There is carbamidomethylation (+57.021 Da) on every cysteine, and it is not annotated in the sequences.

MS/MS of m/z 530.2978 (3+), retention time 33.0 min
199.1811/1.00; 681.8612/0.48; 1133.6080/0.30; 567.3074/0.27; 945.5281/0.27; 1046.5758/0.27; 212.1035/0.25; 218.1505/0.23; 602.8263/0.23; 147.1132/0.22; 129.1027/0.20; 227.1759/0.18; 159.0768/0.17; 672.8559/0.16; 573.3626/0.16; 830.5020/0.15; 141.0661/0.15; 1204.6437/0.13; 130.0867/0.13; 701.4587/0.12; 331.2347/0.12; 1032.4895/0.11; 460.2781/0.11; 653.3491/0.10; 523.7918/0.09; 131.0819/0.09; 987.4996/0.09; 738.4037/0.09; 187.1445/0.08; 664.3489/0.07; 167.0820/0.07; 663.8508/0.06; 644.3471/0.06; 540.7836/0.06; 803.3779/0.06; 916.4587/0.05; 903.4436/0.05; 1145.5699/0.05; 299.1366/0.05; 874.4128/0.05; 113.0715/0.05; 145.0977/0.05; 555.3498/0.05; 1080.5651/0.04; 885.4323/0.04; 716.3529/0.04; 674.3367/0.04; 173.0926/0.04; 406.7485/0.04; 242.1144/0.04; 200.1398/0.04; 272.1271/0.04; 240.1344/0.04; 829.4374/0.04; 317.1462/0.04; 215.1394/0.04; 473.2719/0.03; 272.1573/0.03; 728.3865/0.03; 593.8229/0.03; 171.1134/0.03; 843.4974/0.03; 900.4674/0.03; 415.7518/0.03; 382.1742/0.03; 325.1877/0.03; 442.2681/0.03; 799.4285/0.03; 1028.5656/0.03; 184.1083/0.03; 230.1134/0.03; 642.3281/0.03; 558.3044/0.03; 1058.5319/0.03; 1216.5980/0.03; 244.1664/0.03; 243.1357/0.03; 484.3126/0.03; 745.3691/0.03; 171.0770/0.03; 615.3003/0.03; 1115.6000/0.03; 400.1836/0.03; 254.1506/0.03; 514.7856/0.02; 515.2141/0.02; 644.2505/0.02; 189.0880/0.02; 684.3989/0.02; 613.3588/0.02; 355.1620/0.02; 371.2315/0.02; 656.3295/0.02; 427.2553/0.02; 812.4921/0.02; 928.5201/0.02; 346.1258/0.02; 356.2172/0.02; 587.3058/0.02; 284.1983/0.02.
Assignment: IIGTASTDEKLELAK
ID confidence: almost certain
Other candidates: none close
Modified residues: none
Molecular formula: C69H121N17O25
Calculated monoisotopic mass: 1587.8720 Da
Precursor mass error: -0.2 ppm
Explained intensity: 78%
Cleavages seen: 14 of 14
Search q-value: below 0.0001
Marked peaks:
147.1132	y1
218.1505	y2
331.2347	y3
460.2781	y4
573.3626	y5
701.4587	y6
830.5020	y7
415.7518	y7^2
945.5281	y8
473.2719	y8^2
1046.5758	y9
523.7918	y9^2
1133.6080	y10
567.3074	y10^2
1204.6437	y11
602.8263	y11^2
653.3491	y12^2
681.8612	y13^2
738.4037	y14^2
227.1759	b2
284.1983	b3
129.1027	y1-H2O
130.0867	y1-NH3
200.1398	y2-H2O
442.2681	y4-H2O
555.3498	y5-H2O
812.4921	y7-H2O
406.7485	y7-H2O^2
1028.5656	y9-H2O
514.7856	y9-H2O^2
1115.6000	y10-H2O
558.3044	y10-H2O^2
593.8229	y11-H2O^2
644.3471	y12-H2O^2
672.8559	y13-H2O^2
199.1811	a2
131.0819	int. GT-CO
141.0661	int. GT-H2O
145.0977	int. TA-CO
159.0768	int. GT
171.0770	int. ST-H2O
171.1134	int. IG
173.0926	int. TA
189.0880	int. ST
212.1035	int. GTA-H2O
215.1394	int. LE-CO
230.1134	int. GTA
243.1357	int. LE
317.1462	int. GTAS
346.1258	int. TDE
356.2172	int. LEL
371.2315	int. EKL
427.2553	int. LELA
484.3126	int. KLEL

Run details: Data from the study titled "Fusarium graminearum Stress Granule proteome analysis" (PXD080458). In terms of species, the sample is from Fusarium graminearum. The digest was prepared with trypsin. Tandem mass spectra were obtained on Q Exactive.